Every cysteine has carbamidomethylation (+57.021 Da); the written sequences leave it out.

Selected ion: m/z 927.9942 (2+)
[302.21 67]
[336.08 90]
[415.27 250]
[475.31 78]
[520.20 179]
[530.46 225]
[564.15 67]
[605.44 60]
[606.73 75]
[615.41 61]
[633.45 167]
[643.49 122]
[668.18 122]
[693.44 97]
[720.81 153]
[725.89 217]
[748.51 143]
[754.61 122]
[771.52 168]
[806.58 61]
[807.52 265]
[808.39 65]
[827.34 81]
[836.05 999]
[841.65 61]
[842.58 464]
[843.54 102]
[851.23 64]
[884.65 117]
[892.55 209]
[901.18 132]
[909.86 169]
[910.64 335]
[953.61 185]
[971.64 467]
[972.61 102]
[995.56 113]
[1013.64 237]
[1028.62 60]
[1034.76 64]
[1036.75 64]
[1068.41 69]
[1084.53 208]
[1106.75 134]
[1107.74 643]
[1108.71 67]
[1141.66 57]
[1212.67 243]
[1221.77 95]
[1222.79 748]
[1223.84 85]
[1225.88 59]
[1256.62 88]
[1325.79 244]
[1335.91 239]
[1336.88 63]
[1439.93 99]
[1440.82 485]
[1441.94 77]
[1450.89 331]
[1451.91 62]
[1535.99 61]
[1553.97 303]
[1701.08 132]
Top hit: ALGYDIDK[Label:13C(6)15N(2)]EAQIDLFK[Label:13C(6)15N(2)], 0.99
Mods: a heavy SILAC label on K8 and a heavy SILAC label on K16; Molecular formula: C72[13C]12H131N15[15N]4O27; Precursor error: -0.4 ppm; Bond coverage: 15 of 15; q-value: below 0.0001; Source protein: 2-isopropylmalate synthase (leuA, A6QIQ3); Organism: Staphylococcus aureus; Order not fixed by the main ion series: none
Peak assignments:
- y2, 302.21
- y3, 415.27
- b5, 520.20
- y4, 530.46
- a6, 605.44
- b6-18, 615.41
- b6, 633.45
- y5, 643.49
- y12^2+, 725.89
- b7, 748.51
- y6-17, 754.61
- y6, 771.52
- y13^2+, 807.52
- y14^2+, 836.05
- y7, 842.58
- y7 iso1, 843.54
- b15^2+, 851.23
- b8, 884.65
- y15^2+, 892.55
- y8-18, 953.61
- y8, 971.64
- y8 iso1, 972.61
- b9-18, 995.56
- b9, 1013.64
- b10, 1084.53
- y9, 1107.74
- y9 iso1, 1108.71
- b11, 1212.67
- y10, 1222.79
- y10 iso1, 1223.84
- b12, 1325.79
- y11, 1335.91
- y11 iso1, 1336.88
- b13, 1440.82
- b13 iso1, 1441.94
- y12, 1450.89
- y12 iso1, 1451.91
- b14-18, 1535.99
- b14, 1553.97
- b15, 1701.08

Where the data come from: The sample was obtained from Staphylococcus aureus subsp. aureus str. Newman. Digested with trypsin. Fragmentation: CID. Low-resolution MS/MS; allow 0.5 m/z on fragment masses.